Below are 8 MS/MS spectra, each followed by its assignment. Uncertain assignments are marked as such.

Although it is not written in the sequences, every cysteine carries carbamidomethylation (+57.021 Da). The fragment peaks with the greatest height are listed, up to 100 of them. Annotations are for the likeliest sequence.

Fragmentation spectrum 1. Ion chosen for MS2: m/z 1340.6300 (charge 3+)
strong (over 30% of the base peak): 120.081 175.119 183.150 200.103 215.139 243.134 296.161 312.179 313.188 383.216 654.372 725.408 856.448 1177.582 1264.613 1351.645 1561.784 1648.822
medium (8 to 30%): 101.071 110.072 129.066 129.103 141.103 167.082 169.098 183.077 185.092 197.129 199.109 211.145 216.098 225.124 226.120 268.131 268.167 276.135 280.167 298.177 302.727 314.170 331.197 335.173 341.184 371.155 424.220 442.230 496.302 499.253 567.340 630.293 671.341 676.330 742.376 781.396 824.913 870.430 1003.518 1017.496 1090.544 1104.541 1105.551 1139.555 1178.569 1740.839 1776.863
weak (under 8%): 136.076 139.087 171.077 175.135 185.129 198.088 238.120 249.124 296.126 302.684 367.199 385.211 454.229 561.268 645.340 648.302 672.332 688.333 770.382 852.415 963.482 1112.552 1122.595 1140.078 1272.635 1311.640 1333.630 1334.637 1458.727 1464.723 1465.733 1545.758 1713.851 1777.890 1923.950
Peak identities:
  101.071 imm Q
  110.072 imm H
  120.081 imm F
  167.082 internal PS-H2O
  175.119 y1+
  183.150 internal PI-CO
  185.092 internal PS
  185.129 internal IA
  198.088 internal QS-H2O
  199.109 internal PT
  200.103 internal AQ
  211.145 internal PI
  215.139 a2+
  216.098 internal QS
  225.124 b2-H2O+
  226.120 internal QP
  243.134 b2+
  249.124 internal TF
  276.135 internal QF
  280.167 internal SPI-H2O
  296.161 b3-H2O+
  298.177 internal SPI
  312.179 y2+
  313.188 internal IAQ
  314.170 b3+
  371.155 internal PTGD
  383.216 y3+
  385.211 internal SPIS
  424.220 b4-H2O+
  442.230 b4+
  496.302 y4+
  499.253 internal PTGDK
  561.268 internal PSTFQ
  567.340 y5+
  648.302 internal PSTFQS
  654.372 y6+
  676.330 y13++
  725.408 y7+
  781.396 y15++
  824.913 y16++
  856.448 y8+
  1003.518 y9+
  1090.544 y10+
  1112.552 b11+
  1139.555 y22-H3PO4++
  1177.582 y11+
  1264.613 y12+
  1311.640 b13+
  1333.630 y13-H2O+
  1334.637 precursor-H2O+++
  1351.645 y13+
  1458.727 b14+
  1464.723 y14+
  1545.758 b15+
  1561.784 y15+
  1648.822 y16+
  1713.851 b17-H3PO4+
  1740.839 y34-H3PO4++
  1776.863 y17+
  1923.950 y18+
Call: EIAQPTGDKTAAQFSVS(+79.97)PSTFQSPISSSSFMASALAHR [probable]; or EIAQPTGDKTAAQFSVSPS(+79.97)TFQSPISSSSFMASALAHR [unlikely]
Localization is not certain.
Formula: C171H268N47O61PS; Error: -2.2 ppm; Neutral mass: 4018.868 Da

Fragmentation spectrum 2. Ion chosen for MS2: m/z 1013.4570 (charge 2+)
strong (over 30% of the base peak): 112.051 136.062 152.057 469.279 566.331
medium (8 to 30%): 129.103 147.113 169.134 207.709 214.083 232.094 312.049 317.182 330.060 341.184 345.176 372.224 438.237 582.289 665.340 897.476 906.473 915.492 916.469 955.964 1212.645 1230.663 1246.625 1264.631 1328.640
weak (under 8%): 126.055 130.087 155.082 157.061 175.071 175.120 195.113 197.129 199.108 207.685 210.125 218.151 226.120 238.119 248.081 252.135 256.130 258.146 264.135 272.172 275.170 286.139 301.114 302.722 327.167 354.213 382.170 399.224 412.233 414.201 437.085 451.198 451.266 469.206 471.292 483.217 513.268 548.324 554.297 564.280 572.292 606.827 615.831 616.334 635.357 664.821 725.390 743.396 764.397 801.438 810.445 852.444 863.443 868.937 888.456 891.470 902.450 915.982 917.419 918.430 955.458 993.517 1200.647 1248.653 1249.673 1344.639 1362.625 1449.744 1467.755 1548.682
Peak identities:
  129.103 y1-H2O+
  130.087 y1-NH3+
  147.113 y1+
  157.061 b2-H2O+
  175.071 b2+
  214.083 b3-H2O+
  218.151 y2+
  226.120 internal PGA
  232.094 b3+
  238.119 internal PAS-H2O
  252.135 internal PPG
  256.130 internal PAS
  258.146 y3-NH3+
  275.170 y3+
  317.182 a4+
  327.167 b4-H2O+
  345.176 b4+
  354.213 y4-H2O+
  372.224 y4+
  412.233 internal PASR
  414.201 b5-H3PO4+
  469.279 y5+
  566.331 y6+
  615.831 y13-H3PO4++
  616.334 y13-H3PO4++ M+1
  635.357 y7-H3PO4+
  664.821 y13++
  917.419 y9+
  918.430 y9+ M+1
  1230.663 y13-H3PO4+
  1328.640 y13+
  1362.625 b14-H3PO4+
Call: SSGLS(+79.97)SVPASRPSS(+79.97)PPPGAK [possible]; or SSGLSS(+79.97)VPASRPSS(+79.97)PPPGAK [unlikely]; or SSGLS(+79.97)SVPASRPS(+79.97)SPPPGAK [unlikely]
Localization is not certain.
Neutral mass: 2024.899 Da

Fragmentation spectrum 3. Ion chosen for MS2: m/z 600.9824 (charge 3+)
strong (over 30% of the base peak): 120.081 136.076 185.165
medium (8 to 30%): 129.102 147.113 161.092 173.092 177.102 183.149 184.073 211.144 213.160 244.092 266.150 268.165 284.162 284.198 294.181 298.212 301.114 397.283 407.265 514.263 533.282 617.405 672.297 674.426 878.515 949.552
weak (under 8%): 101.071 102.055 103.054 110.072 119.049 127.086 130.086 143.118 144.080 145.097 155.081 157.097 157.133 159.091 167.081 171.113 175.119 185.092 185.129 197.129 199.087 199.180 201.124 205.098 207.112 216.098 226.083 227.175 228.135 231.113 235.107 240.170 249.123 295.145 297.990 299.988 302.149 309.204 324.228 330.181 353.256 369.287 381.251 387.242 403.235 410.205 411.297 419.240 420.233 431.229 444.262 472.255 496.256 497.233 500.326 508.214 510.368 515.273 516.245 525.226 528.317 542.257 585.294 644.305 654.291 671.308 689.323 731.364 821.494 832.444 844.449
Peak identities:
  102.055 imm E
  120.081 imm F
  127.086 internal GP-CO
  129.102 y1-H2O+
  130.086 y1-NH3+
  136.076 imm Y
  143.118 internal GI-CO
  147.113 y1+
  155.081 internal GP
  171.113 internal GI
  177.102 internal GF-CO
  183.149 internal PI-CO
  199.180 internal IL-CO
  205.098 internal GF
  207.112 internal YA-CO
  211.144 internal PI
  216.098 a2+
  226.083 b2-H2O+
  227.175 internal IL
  228.135 internal GIG
  235.107 internal YA
  244.092 b2+
  268.165 internal GPI
  294.181 y2+
  301.114 b3+
  302.149 internal FGP
  309.204 y5++
  324.228 internal PIL
  381.251 internal GPIL
  407.265 y3+
  514.263 a6+
  525.226 b6-NH3+
  542.257 b6+
  617.405 y5+
  671.308 b7-H2O+
  672.297 b7-NH3+
  674.426 y6+
  689.323 b7+
  821.494 y7+
  878.515 y8+
  949.552 y9+
Call: NEGIGAFYAGFGPILFK [confident]
Formula: C88H125N19O22; Error: +0.4 ppm; Neutral mass: 1799.925 Da

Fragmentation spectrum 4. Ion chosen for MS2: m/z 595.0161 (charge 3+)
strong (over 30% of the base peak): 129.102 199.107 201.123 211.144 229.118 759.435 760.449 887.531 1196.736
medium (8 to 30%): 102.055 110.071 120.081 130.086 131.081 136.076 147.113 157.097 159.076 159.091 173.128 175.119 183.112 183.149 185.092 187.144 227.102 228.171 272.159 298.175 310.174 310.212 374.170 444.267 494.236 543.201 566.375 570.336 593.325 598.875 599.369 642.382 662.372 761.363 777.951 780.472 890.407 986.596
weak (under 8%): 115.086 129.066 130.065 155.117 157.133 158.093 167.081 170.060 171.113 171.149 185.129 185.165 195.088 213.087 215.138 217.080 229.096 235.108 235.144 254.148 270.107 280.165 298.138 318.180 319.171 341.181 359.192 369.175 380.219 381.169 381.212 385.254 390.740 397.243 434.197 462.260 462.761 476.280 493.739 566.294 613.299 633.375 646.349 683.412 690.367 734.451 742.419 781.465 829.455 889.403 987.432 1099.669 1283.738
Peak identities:
  102.055 imm E
  158.093 y1-NH3+
  175.119 y1+
  201.123 a2+
  229.118 b2+
  254.148 internal SAL-H2O
  272.159 internal SAL
  280.165 internal LSP-H2O
  298.138 b3-H2O+
  298.175 internal LSP
  310.212 internal PLV
  359.192 internal SALS
  369.175 b4-H2O+
  380.219 y7++
  397.243 internal SPLV
  444.267 y8++
  476.280 y4+
  598.875 y11++
  633.375 y12-H2O++
  642.382 y12++
  662.372 y6+
  734.451 y14++
  742.419 y7-NH3+
  759.435 y7+
  777.951 y15++
  887.531 y8+
  986.596 y9+
  1099.669 y10+
  1196.736 y11+
Call: VESALSPLVKPSVSTLR [confident]
Formula: C79H139N21O25; Error: +0.8 ppm; Neutral mass: 1782.026 Da

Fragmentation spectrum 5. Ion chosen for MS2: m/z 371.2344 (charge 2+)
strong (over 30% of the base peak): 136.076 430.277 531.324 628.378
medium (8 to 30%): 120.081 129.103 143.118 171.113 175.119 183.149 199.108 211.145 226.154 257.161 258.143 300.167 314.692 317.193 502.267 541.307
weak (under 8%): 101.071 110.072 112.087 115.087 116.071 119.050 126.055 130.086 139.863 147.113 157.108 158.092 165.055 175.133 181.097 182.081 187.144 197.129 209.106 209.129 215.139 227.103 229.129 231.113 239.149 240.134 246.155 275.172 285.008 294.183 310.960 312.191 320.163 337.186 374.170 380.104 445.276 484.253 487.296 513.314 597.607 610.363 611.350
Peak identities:
  112.087 imm R-NH3
  157.108 y1-H2O+
  158.092 y1-NH3+
  171.113 internal PT-CO
  175.119 y1+
  181.097 internal PT-H2O
  183.149 a2+
  187.144 internal TI-CO
  197.129 internal TI-H2O
  199.108 internal PT
  211.145 b2+
  215.139 internal TI
  229.129 y2-NH3+
  246.155 y2+
  257.161 y5-H2O++
  294.183 b3-H2O+
  300.167 y3-NH3+
  312.191 b3+
  314.692 y6++
  317.193 y3+
  430.277 y4+
  513.314 y5-H2O+
  531.324 y5+
  610.363 y6-H2O+
  611.350 y6-NH3+
  628.378 y6+
Call: LPTIAAR [confident]
Formula: C33H60N10O9; Error: -0.3 ppm; Neutral mass: 740.454 Da

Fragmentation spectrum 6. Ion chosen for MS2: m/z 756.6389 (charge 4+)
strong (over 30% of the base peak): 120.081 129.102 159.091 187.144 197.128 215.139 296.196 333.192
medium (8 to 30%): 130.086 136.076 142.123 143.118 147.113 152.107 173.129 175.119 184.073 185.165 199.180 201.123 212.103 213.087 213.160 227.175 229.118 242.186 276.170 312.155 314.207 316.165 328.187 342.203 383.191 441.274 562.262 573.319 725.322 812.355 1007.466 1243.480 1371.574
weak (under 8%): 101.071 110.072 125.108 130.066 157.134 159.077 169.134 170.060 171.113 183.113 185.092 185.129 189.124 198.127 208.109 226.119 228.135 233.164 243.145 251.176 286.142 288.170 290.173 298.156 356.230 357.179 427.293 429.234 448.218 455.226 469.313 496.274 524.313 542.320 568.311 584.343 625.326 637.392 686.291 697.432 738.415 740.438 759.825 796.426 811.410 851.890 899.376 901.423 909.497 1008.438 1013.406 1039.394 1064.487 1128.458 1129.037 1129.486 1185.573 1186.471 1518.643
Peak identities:
  120.081 imm F
  129.102 y1-H2O+
  130.086 y1-NH3+
  136.076 imm Y
  143.118 internal VA-CO
  147.113 y1+
  157.134 internal AL-CO
  159.091 imm W
  171.113 internal VA
  173.129 internal TV-CO
  183.113 internal TV-H2O
  185.092 internal PD-CO
  185.129 internal AL
  185.165 internal VI-CO
  187.144 a2+
  197.128 b2-H2O+
  199.180 internal LL-CO
  201.123 internal TV
  212.103 internal NP
  213.087 internal PD
  213.160 internal VI
  215.139 b2+
  227.175 internal LL
  229.118 internal ID
  242.186 internal LK
  243.145 internal KN
  276.170 internal FK
  286.142 internal DVA
  296.196 b3-H2O+
  312.155 internal PDV
  314.207 b3+
  316.165 y2-NH3+
  328.187 internal VID
  333.192 y2+
  342.203 internal IDL
  356.230 internal LKN
  383.191 internal PDVA
  427.293 b4+
  429.234 internal TVID
  448.218 y3+
  455.226 internal KNPD
  469.313 internal LLKN
  496.274 internal PDVAL
  524.313 b5-H2O+
  542.320 b5+
  562.262 y4+
  637.392 b6-H2O+
  686.291 y11++
  725.322 y5+
  759.825 y12++
  812.355 y6+
  851.890 y14++
  899.376 y7+
  901.423 y15++
  1007.466 y17++
  1064.487 y18++
  1128.458 y9+
  1243.480 y10+
  1371.574 y11+
  1518.643 y12+
Call: LTVIDLLKNPDVALFKDDNSSYNDWK [confident]
Formula: C137H211N33O44; Error: -0.8 ppm; Neutral mass: 3022.526 Da

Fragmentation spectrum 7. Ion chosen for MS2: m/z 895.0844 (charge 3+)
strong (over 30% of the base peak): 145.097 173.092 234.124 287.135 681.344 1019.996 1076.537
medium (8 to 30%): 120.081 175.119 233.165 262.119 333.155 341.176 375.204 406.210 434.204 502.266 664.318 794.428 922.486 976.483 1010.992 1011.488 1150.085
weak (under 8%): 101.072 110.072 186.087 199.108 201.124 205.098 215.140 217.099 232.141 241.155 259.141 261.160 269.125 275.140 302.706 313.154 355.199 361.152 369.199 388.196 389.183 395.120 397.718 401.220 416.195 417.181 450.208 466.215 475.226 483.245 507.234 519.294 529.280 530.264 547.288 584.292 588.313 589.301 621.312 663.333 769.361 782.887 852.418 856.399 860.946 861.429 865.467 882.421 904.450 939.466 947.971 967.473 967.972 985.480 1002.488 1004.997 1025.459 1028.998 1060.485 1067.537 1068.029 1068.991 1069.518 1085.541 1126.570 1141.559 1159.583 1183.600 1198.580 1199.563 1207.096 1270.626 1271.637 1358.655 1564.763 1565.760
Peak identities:
  101.072 imm Q
  110.072 imm H
  120.081 imm F
  145.097 a2+
  173.092 b2+
  175.119 y1+
  186.087 internal AN
  199.108 internal PT
  201.124 internal LS
  205.098 internal GF
  232.141 y2+
  233.165 internal FL-CO
  234.124 internal NF-CO
  259.141 a3+
  261.160 internal FL
  262.119 internal NF
  269.125 b3-H2O+
  287.135 b3+
  333.155 internal ANF
  341.176 y6++
  369.199 y3+
  375.204 internal NFL
  388.196 internal GSSR
  397.718 y7++
  406.210 a4+
  416.195 b4-H2O+
  417.181 b4-NH3+
  434.204 b4+
  450.208 internal PTNH
  466.215 y4-NH3+
  483.245 y4+
  507.234 internal PTNHG
  519.294 a5+
  529.280 b5-H2O+
  530.264 b5-NH3+
  547.288 b5+
  584.292 y5+
  663.333 y6-H2O+
  664.318 y6-NH3+
  681.344 y6+
  782.887 y16-H3PO4++
  794.428 y7+
  865.467 y8+
  904.450 y18-H3PO4++
  922.486 y9+
  947.971 y19-H3PO4++
  976.483 y20-H3PO4++
  1019.996 y21-H3PO4++
  1025.459 y20++
  1068.991 y21++
  1076.537 y22-H3PO4++
  1126.570 y11+
  1183.600 y12+
  1207.096 y24-H3PO4++
  1270.626 y13+
  1271.637 y13+ M+1
  1564.763 y16-H3PO4+
  1565.760 y16-H3PO4+ M+1
Call: TANFLSGSSRPQS(+79.97)SGGFGAIPTNHGR [probable]; or TANFLSGSSRPQSS(+79.97)GGFGAIPTNHGR [unlikely]
Localization is not certain.
Formula: C110H172N37O40P; Error: +0.5 ppm; Neutral mass: 2682.231 Da

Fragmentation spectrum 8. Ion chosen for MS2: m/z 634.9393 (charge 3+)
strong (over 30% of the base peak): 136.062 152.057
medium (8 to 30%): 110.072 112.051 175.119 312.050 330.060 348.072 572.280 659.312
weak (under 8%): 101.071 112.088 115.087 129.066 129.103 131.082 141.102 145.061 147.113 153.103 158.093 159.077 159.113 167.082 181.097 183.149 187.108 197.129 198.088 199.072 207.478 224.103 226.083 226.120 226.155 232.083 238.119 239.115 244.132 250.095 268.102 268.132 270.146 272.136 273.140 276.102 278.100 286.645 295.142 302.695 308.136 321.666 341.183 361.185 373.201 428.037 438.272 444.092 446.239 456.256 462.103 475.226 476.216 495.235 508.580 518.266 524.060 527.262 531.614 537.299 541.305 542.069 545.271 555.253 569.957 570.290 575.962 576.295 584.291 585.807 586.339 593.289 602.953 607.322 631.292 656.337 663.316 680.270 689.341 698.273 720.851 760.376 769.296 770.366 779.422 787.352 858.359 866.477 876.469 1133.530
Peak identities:
  101.071 imm Q
  112.088 imm R-NH3
  158.093 y1-NH3+
  175.119 y1+
  181.097 y3++
  238.119 y4++
  286.645 y5++
  361.185 y3+
  373.201 b3-H3PO4+
  475.226 y4+
  555.253 y5-NH3+
  572.280 y5+
  659.312 y6+
  689.341 b7-H3PO4+
  698.273 b6-H2O+
  760.376 b8-H3PO4+
  769.296 b7-H2O+
  858.359 b8+
Call: RFS(+79.97)GSTAASGNQSPNGER [possible]; or RFSGS(+79.97)TAASGNQSPNGER [unlikely]; or RFSGST(+79.97)AASGNQSPNGER [unlikely]
Localization is not certain.
Neutral mass: 1901.796 Da

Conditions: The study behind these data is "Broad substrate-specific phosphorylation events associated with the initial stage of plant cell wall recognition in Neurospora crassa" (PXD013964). Source organism: Neurospora crassa. The proteins had been digested by trypsin. The mass spectrometer used for acquisition was Q Exactive.